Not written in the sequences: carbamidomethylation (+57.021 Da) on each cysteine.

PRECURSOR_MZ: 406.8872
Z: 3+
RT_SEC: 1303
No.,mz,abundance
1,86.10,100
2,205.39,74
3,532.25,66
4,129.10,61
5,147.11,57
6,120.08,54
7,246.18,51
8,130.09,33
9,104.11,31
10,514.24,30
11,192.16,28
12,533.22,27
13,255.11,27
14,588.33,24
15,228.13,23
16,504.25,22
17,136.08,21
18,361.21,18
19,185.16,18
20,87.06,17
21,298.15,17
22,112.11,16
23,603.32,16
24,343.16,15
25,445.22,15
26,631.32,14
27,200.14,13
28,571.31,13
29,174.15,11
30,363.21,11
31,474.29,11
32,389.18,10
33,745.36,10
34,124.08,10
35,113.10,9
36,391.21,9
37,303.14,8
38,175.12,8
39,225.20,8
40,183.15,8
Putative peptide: (+26)-DRFSVNLDVK
Chance of being right: 0.85
Mods: an acetaldehyde adduct on the N-terminus
Calculated monoisotopic mass: 1217.6404 Da
Protein match: Alpha-crystallin B chain (Cryab, P23927)
Position in protein: 73-82
Precursor neutral mass: 1217.640 Da
Annotation: imm(L/I) (86.10) | imm(N) (87.06) | imm(F) (120.08) | y(1)-H2O (129.10) | y(1)-NH3 (130.09) | y(1) (147.11) | int. NL-CO (200.14) | int. NL (228.13) | y(2) (246.18) | b(2) (298.15) | int. NLD (343.16) | y(3) (361.21) | int. RFS (391.21) | b(3) (445.22) | y(4) (474.29) | a(4) (504.25) | b(4)-H2O (514.24) | b(4) (532.25) | y(5)-NH3 (571.31) | y(5) (588.33) | a(5) (603.32) | b(5) (631.32) | b(6) (745.36)

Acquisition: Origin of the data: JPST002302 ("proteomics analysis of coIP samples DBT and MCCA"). Biological source: Mus musculus. Protein cleavage by trypsin. The spectra come from Q Exactive, and fragmentation was by HCD.